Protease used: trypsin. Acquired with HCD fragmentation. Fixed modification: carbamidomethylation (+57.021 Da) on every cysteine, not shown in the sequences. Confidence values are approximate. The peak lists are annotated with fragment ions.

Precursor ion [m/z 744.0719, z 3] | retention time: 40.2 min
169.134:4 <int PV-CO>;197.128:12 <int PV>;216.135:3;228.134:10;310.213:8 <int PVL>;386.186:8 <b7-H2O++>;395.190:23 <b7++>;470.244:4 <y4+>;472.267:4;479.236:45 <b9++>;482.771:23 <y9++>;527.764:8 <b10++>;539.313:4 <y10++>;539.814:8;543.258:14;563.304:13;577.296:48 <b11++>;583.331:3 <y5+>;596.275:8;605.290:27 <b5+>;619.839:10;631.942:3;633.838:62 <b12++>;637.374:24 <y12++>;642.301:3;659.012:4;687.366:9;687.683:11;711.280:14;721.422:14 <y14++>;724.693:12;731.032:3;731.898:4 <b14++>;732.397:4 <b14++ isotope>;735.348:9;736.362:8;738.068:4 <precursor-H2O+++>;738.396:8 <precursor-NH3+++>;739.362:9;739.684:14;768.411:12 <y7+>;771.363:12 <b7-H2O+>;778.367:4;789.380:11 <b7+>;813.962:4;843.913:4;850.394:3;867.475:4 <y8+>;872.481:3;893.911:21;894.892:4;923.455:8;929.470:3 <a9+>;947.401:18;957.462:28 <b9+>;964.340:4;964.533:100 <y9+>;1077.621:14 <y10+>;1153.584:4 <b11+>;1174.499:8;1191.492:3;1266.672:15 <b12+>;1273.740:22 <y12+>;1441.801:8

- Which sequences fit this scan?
  RHSSHPSPAPVLPVNALGHTR, firm

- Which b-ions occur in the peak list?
  b5, b7, b9, b10, b11, b12 and b14.

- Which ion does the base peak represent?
  m/z 964.533 is due to y9+, that is, the last 9 residues (PVNALGHTR), charge 1+.

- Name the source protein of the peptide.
  Autism susceptibility gene 2 protein (AUTS2, Q8WXX7), residues 850 to 870.